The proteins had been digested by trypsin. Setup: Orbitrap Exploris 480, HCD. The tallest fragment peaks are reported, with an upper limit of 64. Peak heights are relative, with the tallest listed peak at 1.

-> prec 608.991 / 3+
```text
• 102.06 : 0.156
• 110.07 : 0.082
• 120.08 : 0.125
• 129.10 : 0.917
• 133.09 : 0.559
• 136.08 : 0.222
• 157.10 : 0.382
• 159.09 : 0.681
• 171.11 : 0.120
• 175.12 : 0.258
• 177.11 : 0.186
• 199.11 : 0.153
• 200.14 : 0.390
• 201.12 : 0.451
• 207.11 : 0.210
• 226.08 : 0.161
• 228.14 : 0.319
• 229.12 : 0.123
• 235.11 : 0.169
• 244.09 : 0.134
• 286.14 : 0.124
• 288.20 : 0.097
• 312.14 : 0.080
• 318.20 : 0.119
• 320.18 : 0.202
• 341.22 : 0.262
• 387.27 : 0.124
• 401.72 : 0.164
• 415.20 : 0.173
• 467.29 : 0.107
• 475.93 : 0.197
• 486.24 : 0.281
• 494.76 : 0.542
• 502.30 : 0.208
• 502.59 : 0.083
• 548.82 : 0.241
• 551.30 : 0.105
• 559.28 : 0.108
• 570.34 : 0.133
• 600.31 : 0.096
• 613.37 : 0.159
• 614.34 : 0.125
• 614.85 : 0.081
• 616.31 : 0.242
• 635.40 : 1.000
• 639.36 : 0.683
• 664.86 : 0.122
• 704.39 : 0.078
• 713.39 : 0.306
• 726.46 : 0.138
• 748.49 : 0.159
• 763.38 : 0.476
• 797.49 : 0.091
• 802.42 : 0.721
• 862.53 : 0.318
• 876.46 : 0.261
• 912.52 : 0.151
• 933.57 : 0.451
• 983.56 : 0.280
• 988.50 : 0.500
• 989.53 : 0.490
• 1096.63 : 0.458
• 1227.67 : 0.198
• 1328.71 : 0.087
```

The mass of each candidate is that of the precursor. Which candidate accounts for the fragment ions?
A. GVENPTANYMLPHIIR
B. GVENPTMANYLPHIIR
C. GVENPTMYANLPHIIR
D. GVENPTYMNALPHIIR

The answer is C. Matching b and y ions: 12 for A, 14 for B, 17 for C and 14 for D.

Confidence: secure
Assignments: 635.40 y(5), 129.10 a(2), 1096.63 y(9), 933.57 y(8), 157.10 b(2), 862.53 y(7), 713.39 y(12)++, 175.12 y(1), 548.82 y(9)++, 136.08 imm. Y, 1227.67 y(10), 748.49 y(6), 102.06 imm. E, 614.34 y(10)++, 286.14 b(3), 664.86 y(11)++, 318.20 y(5)++, 467.29 y(8)++, 288.20 y(2), 1328.71 y(11), 110.07 imm. H, 704.39 y(12)-H2O++